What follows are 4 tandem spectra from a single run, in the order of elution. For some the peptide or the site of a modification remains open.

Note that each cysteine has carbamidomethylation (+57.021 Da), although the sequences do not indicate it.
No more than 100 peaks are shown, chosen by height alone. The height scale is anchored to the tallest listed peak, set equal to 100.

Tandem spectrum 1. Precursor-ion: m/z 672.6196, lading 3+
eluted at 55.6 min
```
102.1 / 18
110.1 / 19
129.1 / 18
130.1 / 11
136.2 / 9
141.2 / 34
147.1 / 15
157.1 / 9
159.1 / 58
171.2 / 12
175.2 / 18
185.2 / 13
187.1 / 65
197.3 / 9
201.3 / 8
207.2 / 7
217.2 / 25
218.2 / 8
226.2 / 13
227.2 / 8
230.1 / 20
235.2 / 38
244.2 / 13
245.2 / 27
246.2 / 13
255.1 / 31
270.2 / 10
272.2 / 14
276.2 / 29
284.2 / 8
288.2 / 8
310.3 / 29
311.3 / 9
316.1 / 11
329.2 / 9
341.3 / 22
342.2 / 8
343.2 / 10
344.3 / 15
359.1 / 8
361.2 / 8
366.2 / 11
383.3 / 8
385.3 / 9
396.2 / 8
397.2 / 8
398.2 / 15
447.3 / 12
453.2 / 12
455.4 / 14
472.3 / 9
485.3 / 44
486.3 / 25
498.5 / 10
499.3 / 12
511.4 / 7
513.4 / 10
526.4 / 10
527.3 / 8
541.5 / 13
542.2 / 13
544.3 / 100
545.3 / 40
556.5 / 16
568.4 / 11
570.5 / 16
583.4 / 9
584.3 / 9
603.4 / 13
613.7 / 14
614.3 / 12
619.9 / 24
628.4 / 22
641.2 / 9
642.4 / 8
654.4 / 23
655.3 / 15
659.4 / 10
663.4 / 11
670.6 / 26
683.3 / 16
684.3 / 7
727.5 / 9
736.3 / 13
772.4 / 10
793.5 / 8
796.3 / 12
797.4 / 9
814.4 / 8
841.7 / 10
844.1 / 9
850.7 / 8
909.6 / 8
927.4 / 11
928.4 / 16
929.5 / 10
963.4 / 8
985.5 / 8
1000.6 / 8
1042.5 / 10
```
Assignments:
- 147.1: y1
- 310.3: y2
- 447.3: y3
- 544.3: y4
- 659.4: y5
- 772.4: y6
- 909.6: y7
- 556.5: y9^2+
- 793.5: y13^2+
- 850.7: y14^2+
- 187.1: b2
- 316.1: b3
- 129.1: y1-H2O
- 159.1: a2
- 288.2: a3
- 736.3: b13^2+ or y12^2+
- 110.1: H immonium
- 136.2: Y immonium
Rank 1: GEENDMLDDSHIDPHYK isolated at M+1 [confident, 99%]
Modifications: none
Molecular formula: C84H123N23O33S
Share of listed intensity explained: 27%
Measured neutral mass: 2014.837 Da (M+1 peak)
Order taken from the database: G1-E2, D5-D8, D9-S10

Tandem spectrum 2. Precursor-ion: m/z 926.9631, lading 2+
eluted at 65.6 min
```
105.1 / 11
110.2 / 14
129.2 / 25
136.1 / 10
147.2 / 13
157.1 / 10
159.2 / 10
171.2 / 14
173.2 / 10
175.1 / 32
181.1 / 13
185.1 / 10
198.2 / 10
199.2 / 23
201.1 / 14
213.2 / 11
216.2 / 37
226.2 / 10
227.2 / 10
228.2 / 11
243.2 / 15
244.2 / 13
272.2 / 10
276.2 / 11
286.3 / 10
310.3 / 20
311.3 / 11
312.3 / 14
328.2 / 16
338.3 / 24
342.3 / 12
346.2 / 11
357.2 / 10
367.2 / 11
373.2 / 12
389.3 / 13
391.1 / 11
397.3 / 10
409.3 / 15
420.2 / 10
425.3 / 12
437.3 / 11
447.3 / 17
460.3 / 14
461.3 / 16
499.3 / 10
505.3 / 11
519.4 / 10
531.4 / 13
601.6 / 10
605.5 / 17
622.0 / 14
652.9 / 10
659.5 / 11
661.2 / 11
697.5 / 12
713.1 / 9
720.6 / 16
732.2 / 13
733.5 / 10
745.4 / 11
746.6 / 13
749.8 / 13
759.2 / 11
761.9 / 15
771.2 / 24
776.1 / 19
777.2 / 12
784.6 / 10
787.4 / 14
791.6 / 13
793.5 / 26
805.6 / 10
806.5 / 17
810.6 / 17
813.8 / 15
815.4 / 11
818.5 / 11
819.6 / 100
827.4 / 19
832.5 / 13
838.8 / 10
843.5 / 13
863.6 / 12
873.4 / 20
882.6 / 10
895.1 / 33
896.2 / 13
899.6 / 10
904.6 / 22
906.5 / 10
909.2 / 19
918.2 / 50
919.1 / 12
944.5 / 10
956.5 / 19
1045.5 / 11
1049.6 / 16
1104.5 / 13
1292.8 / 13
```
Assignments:
- 175.1: y1
- 276.2: y2
- 389.3: y3
- 460.3: y4
- 531.4: y5
- 659.5: y6
- 806.5: y7
- 1049.6: y9
- 1292.8: y11
- 819.6: y14^2+
- 216.2: b2
- 198.2: b2-H2O
- 199.2: b2-NH3
- 397.3: b4-NH3
- 787.4: b7-NH3
- 918.2: precursor-H2O^2+
Rank 1: SQPTFN(+0.98)KDQFQAALTR [probable, 85%]
Modifications: deamidation on N6
Molecular formula: C81H125N23O27
Precursor error: +0.1 ppm
Share of listed intensity explained: 25%
Measured neutral mass: 1851.912 Da
Order taken from the database: S1-Q2, P3-F5, N6-K7, D8-Q9

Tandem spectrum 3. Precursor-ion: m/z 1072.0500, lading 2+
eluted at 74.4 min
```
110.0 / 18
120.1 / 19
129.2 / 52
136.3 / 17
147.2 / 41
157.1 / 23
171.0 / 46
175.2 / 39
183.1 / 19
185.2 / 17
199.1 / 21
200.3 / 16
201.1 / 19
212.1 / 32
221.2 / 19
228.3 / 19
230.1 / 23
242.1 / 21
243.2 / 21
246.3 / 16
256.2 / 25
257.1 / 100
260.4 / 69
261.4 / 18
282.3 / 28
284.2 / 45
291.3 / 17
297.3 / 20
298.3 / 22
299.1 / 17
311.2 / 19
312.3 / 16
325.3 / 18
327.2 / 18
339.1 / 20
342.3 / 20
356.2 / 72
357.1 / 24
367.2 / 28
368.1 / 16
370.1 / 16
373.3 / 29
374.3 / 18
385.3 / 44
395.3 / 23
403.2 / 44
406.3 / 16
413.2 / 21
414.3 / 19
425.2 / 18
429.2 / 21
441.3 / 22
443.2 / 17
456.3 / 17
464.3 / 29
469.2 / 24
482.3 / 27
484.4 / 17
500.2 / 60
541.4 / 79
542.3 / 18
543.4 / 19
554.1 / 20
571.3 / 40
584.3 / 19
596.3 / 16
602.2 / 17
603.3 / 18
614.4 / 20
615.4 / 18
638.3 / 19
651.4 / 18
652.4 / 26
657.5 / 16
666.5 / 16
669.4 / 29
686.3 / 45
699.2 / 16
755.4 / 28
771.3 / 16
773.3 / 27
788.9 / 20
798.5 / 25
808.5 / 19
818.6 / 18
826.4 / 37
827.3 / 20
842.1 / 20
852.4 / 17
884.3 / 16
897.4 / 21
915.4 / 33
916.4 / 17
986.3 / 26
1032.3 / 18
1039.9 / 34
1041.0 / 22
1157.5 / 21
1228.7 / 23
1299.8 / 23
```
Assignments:
- 147.2: y1
- 260.4: y2
- 373.3: y3
- 541.4: y5
- 669.4: y6
- 798.5: y7
- 1157.5: y10
- 1228.7: y11
- 1299.8: y12
- 171.0: b2
- 284.2: b3
- 385.3: b4
- 500.2: b5
- 571.3: b6
- 686.3: b7
- 773.3: b8
- 915.4: b10
- 129.2: y1-H2O
- 651.4: y6-H2O
- 652.4: y6-NH3
- 367.2: b4-H2O
- 826.4: b9-H2O
- 897.4: b10-H2O
- 256.2: a3
- 543.4: a6
- 542.3: y5 isotope
- 827.3: b9-H2O isotope
- 916.4: b10 isotope
Rank 1: (+26.02)-SGITDADSAAALM(+15.99)VEQPAIIK [probable, 90%]
Modifications: an acetaldehyde adduct on the N-terminus and oxidation on M13
Precursor error: -1.1 ppm
Share of listed intensity explained: 37%
Measured neutral mass: 2142.085 Da
Order taken from the database: S1-G2, L12-V14, P17-A18

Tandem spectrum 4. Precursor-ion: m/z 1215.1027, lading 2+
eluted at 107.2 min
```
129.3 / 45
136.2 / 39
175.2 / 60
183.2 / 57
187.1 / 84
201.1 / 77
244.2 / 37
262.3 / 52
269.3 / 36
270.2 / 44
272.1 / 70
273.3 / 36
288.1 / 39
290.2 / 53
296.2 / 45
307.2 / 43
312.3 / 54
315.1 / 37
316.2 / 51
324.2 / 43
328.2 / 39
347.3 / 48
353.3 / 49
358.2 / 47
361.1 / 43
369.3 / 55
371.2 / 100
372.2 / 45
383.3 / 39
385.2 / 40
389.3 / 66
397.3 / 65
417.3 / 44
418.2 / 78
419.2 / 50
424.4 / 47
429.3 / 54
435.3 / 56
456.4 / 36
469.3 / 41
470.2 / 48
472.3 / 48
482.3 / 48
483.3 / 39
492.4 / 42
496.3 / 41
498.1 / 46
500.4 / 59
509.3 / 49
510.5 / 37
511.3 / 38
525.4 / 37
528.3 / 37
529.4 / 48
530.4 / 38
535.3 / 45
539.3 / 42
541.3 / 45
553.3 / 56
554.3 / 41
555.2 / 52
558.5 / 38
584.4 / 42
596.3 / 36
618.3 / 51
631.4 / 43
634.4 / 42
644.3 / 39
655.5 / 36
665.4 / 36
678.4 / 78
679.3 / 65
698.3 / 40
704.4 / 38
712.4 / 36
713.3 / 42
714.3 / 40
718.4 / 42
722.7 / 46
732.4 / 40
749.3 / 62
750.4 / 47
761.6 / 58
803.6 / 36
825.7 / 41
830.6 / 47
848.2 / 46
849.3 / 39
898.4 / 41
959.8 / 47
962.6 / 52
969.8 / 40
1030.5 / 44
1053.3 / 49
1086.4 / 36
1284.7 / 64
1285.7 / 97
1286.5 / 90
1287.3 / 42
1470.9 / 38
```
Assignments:
- 307.2: y2
- 435.3: y3
- 678.4: y5
- 749.3: y6
- 962.6: y8
- 1285.7: y11
- 187.1: b2
- 418.2: b4
- 1030.5: b10
- 417.3: y3-H2O
- 1286.5: y11 isotope
Rank 1: GEACEVALEALPLLNVAGWQCK isolated at M+1 [likely, 80%]
Measured neutral mass: 2428.191 Da (M+1 peak)

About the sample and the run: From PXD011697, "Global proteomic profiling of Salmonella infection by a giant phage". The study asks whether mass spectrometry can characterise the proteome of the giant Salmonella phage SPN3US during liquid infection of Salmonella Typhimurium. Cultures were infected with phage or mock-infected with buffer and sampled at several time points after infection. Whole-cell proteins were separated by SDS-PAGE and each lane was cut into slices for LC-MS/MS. The sample: organism: Salmonella enterica serovar Typhimurium; material: cells; medium: M9CA medium with glucose. The proteins had been digested by trypsin. Spectrometer: Orbitrap Fusion Lumos. Low-resolution MS/MS; allow 0.5 m/z on fragment masses.